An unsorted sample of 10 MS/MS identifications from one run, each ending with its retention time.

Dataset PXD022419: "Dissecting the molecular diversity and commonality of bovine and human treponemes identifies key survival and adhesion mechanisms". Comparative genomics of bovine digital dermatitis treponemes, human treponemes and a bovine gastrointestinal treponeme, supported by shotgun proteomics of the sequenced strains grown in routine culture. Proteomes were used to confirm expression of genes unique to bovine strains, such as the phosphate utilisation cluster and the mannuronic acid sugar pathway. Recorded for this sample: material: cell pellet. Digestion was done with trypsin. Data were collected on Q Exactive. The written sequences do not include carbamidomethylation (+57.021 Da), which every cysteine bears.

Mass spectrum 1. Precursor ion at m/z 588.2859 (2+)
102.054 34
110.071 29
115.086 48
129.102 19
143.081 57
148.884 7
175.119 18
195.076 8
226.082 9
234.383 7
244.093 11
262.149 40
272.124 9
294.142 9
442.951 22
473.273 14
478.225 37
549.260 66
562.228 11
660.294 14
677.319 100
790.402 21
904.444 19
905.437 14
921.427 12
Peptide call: AAENLQASESR [almost certain, 99%]
Peak identities:
175.119 y1 +R
262.149 y2 +S
478.225 y4 +SE
549.260 y5 +A
677.319 y6 +Q
790.402 y7 +L
904.444 y8 +N
143.081 b2 +AA
272.124 b3 +E
660.294 y6-NH3
115.086 a2
226.082 int EN-H2O
244.093 int EN
102.054 E immonium
Eluted at 23.4 min

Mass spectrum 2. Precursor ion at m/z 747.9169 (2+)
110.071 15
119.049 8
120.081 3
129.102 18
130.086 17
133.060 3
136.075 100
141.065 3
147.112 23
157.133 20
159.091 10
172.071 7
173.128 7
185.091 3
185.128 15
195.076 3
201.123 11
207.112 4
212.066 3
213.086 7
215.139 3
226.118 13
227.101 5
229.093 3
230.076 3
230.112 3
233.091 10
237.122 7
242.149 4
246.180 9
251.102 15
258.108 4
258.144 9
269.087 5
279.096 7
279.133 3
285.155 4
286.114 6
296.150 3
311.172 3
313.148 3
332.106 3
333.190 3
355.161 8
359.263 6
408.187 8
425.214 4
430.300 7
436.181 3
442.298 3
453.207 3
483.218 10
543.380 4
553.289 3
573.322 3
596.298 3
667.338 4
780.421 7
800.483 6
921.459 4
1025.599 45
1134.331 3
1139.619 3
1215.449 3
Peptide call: ALGNNPQEQLALVK [almost certain, 99%]
Peak identities:
147.112 y1 +K
246.180 y2 +V
359.263 y3 +L
430.300 y4 +A
543.380 y5 +L
800.483 y7 +EQ
1025.599 y9 +PQ
185.128 b2 +AL
242.149 b3 +G
129.102 y1-H2O
130.086 y1-NH3
453.207 b5-NH3
157.133 a2
285.155 int LGN
286.114 int GNN
355.161 int PQE
483.218 int PQEQ
596.298 int PQEQL
667.338 int PQEQLA
Eluted at 48.6 min

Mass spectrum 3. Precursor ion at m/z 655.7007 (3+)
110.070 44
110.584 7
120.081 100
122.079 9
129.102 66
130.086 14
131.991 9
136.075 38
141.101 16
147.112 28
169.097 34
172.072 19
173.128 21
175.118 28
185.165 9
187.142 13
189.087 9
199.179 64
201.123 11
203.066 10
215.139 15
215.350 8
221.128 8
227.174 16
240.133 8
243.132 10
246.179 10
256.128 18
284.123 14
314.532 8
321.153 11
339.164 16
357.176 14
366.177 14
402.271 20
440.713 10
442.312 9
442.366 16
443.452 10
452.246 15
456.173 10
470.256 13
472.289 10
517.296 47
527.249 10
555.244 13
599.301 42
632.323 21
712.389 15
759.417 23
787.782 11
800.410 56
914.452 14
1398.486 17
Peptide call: LLPASTIELINPADN[+0.9840]GVVK [almost certain, 99%]
Peak identities:
147.112 y1 +K
246.179 y2 +V
173.128 y3++ +V
402.271 y4 +G
517.296 y5 +N[+0.9840]
632.323 y6 +D
800.410 y8 +PA
914.452 y9 +N
227.174 b2 +LL
129.102 y1-H2O
130.086 y1-NH3
199.179 a2
256.128 int PAS
284.123 int PAD
357.176 int PAST
456.173 int PADN[+0.9840]G
470.256 int ELIN
599.301 int PASTIE
Eluted at 69.2 min

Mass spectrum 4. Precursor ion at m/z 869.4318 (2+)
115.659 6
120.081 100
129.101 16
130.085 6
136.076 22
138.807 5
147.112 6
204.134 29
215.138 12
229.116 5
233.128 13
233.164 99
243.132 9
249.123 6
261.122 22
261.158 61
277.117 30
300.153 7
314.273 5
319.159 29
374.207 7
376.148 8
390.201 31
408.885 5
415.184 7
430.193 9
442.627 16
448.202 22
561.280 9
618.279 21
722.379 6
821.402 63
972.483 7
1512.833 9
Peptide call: LFELADLDPYLEN[+0.9840]GK [almost certain, 99%]
Peak identities:
147.112 y1 +K
204.134 y2 +G
319.159 y3 +N[+0.9840]
448.202 y4 +E
561.280 y5 +L
821.402 y7 +PY
261.158 b2 +LF
390.201 b3 +E
129.101 y1-H2O
130.085 y1-NH3
430.193 y4-H2O
233.164 a2
215.138 int EL-CO
229.116 int DL
233.128 int PY-CO
243.132 int EL
249.123 int FE-CO
261.122 int PY
277.117 int FE
300.153 int LAD
374.207 int PYL
376.148 int DPY
415.184 int ADLD
618.279 int PYLEN[+0.9840]
120.081 F immonium
136.076 Y immonium
Eluted at 81.0 min

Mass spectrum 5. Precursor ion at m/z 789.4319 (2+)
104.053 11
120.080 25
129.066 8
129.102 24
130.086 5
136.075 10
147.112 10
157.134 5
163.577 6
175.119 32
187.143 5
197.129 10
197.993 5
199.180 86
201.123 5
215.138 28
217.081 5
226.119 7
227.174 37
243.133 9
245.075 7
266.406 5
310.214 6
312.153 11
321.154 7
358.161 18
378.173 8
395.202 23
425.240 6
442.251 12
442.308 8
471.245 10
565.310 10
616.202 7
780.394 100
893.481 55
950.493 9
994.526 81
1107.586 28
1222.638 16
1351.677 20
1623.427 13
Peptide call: LIEN[+0.9840]LTLGSAAVGYR [almost certain, 99%]
Peak identities:
175.119 y1 +R
395.202 y3 +GY
565.310 y5 +AV
780.394 y8 +GSA
893.481 y9 +L
994.526 y10 +T
1222.638 y12 +N[+0.9840]L
1351.677 y13 +E
227.174 b2 +LI
471.245 b4 +EN[+0.9840]
321.154 y2-NH3
378.173 y3-NH3
199.180 a2
187.143 int LT-CO
197.129 int LT-H2O
215.138 int LT
217.081 int EN[+0.9840]-CO
243.133 int IE
245.075 int EN[+0.9840]
358.161 int IEN[+0.9840]
136.075 Y immonium
Eluted at 62.1 min

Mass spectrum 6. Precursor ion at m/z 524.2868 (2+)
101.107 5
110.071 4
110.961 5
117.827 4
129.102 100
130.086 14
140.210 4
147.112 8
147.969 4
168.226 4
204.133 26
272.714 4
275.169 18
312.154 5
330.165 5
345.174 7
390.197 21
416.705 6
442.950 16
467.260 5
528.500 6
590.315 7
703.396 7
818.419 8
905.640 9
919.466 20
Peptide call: KTDITVDAGK [almost certain, 99%]
Peak identities:
147.112 y1 +K
204.133 y2 +G
275.169 y3 +A
390.197 y4 +D
590.315 y6 +TV
703.396 y7 +I
818.419 y8 +D
919.466 y9 +T
345.174 b3 +KTD
129.102 y1-H2O
130.086 y1-NH3
101.107 a1
312.154 int TDI-H2O
330.165 int TDI
Eluted at 23.2 min

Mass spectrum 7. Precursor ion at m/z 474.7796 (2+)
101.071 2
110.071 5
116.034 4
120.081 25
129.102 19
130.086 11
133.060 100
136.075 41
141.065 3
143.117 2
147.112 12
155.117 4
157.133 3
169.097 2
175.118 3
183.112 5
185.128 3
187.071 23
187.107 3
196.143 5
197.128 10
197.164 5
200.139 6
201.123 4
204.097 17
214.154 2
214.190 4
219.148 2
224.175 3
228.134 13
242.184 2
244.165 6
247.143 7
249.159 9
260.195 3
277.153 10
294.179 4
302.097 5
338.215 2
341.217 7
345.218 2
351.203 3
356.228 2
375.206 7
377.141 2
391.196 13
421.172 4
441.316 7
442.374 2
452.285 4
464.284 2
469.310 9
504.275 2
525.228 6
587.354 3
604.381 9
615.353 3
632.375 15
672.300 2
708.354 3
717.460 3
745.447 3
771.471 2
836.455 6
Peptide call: KLNLYLAN [almost certain, 99%]
Peak identities:
133.060 y1 +N
204.097 y2 +A
242.184 b2 +KL
356.228 b3 +N
469.310 b4 +L
632.375 b5 +Y
116.034 y1-NH3
187.071 y2-NH3
224.175 b2-H2O
338.215 b3-H2O
452.285 b4-NH3
615.353 b5-NH3
214.190 a2
441.316 a4
604.381 a5
157.133 int LA-CO
185.128 int LA
200.139 int LN-CO
228.134 int LN
249.159 int LY-CO
277.153 int LY
341.217 int LNL
391.196 int NLY
136.075 Y immonium
Eluted at 48.6 min

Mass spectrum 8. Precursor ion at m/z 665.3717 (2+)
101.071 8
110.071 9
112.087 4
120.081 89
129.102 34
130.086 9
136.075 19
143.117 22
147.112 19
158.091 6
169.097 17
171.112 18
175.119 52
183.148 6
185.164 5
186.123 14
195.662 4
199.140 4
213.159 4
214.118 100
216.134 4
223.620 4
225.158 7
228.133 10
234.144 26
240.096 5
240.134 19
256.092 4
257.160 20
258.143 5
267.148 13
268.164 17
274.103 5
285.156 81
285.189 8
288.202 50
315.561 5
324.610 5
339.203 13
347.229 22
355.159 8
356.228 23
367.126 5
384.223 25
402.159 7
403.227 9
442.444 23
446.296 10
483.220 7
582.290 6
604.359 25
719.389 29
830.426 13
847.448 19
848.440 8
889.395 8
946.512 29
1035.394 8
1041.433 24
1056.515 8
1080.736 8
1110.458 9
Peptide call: GGVAVVQN[+0.9840]GTVLSK [almost certain, 99%]
Peak identities:
147.112 y1 +K
234.144 y2 +S
347.229 y3 +L
446.296 y4 +V
604.359 y6 +GT
719.389 y7 +N[+0.9840]
847.448 y8 +Q
946.512 y9 +V
214.118 b3 +GGV
285.156 b4 +A
384.223 b5 +V
129.102 y1-H2O
130.086 y1-NH3
216.134 y2-H2O
830.426 y8-NH3
267.148 b4-H2O
186.123 a3
257.160 a4
356.228 a5
143.117 int VA-CO
171.112 int VA
185.164 int VL-CO
213.159 int VL
228.133 int VQ
240.134 int GTV-H2O
256.092 int N[+0.9840]GT-H2O
258.143 int GTV
274.103 int N[+0.9840]GT
402.159 int QN[+0.9840]GT
101.071 Q immonium
Eluted at 43.6 min

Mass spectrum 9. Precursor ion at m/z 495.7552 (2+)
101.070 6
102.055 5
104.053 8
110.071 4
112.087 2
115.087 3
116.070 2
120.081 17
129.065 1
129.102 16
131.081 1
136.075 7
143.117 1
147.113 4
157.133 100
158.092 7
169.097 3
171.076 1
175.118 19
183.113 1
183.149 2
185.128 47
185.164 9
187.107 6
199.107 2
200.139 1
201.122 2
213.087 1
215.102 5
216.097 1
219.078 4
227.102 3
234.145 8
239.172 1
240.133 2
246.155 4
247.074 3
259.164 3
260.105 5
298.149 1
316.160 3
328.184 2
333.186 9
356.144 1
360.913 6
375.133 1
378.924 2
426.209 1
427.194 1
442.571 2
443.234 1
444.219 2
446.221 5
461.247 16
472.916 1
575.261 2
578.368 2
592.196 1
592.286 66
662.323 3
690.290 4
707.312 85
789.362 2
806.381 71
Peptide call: ALVDMQSAR [almost certain, 99%]
Peak identities:
175.118 y1 +R
246.155 y2 +A
333.186 y3 +S
461.247 y4 +Q
592.286 y5 +M
707.312 y6 +D
806.381 y7 +V
185.128 b2 +AL
158.092 y1-NH3
316.160 y3-NH3
443.234 y4-H2O
444.219 y4-NH3
575.261 y5-NH3
690.290 y6-NH3
157.133 a2
187.107 int VD-CO
215.102 int VD
216.097 int QS
219.078 int DM-CO
247.074 int DM
260.105 int MQ
328.184 int LVD
375.133 int DMQ
101.070 Q immonium
104.053 M immonium
112.087 R-NH3 immonium
Eluted at 37.0 min

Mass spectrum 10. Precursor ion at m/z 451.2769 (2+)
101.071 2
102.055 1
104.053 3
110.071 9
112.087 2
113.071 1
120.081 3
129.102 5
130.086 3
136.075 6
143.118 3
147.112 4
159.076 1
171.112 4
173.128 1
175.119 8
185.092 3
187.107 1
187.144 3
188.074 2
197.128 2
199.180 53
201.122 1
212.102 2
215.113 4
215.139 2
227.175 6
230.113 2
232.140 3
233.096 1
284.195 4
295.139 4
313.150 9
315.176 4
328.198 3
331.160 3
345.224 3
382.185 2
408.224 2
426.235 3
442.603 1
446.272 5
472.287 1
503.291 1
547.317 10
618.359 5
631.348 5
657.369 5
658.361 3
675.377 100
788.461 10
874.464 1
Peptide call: LIGATTIGR [almost certain, 99%]
Peak identities:
175.119 y1 +R
232.140 y2 +G
345.224 y3 +I
446.272 y4 +T
547.317 y5 +T
618.359 y6 +A
675.377 y7 +G
788.461 y8 +I
227.175 b2 +LI
284.195 b3 +G
215.113 y2-NH3
328.198 y3-NH3
657.369 y7-H2O
199.180 a2
143.118 int IG-CO
171.112 int IG
187.144 int TI-CO
197.128 int TI-H2O
212.102 int GAT-H2O
215.139 int TI
230.113 int GAT
331.160 int GATT
112.087 R-NH3 immonium
Eluted at 38.4 min